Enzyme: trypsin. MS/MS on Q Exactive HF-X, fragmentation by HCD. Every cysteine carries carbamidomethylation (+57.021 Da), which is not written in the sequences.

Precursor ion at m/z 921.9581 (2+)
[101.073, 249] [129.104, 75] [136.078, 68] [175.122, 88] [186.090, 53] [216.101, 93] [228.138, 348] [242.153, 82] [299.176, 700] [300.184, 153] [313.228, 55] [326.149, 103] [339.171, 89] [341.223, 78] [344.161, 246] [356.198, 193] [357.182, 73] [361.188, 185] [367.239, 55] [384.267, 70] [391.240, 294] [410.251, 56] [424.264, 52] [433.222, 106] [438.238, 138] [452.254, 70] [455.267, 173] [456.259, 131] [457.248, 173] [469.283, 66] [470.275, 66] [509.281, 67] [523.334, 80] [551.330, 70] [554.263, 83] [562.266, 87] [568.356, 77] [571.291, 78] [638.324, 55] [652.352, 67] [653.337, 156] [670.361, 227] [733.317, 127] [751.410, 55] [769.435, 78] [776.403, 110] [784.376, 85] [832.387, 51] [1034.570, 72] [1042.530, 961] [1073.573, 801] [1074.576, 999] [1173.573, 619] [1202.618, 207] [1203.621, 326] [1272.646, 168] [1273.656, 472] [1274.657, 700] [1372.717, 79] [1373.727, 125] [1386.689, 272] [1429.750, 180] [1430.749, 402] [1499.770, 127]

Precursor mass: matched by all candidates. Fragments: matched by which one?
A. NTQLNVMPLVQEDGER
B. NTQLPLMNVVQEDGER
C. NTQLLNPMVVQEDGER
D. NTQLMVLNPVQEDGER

Select A (NTQLNVMPLVQEDGER). Matches among the b and y ions: 14 for A, 9 for B, 9 for C and 9 for D.

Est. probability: 90%
Explained peaks:
y1	175.12
y3	361.19
y6	733.32
y7	832.39
y9	1042.53
y10	1173.57
y11	1272.65
y12	1386.69
y13	1499.77
b2	216.10
b3	344.16
b4	457.25
b5	571.29
b6	670.36
b3-H2O	326.15
b5-NH3	554.26
b6-H2O	652.35
b6-NH3	653.34
b7-NH3	784.38
internal VQE-H2O	339.17
internal LVQ	341.22
internal QLN	356.20
internal VQE	357.18
internal QLNV	455.27
imm Q	101.07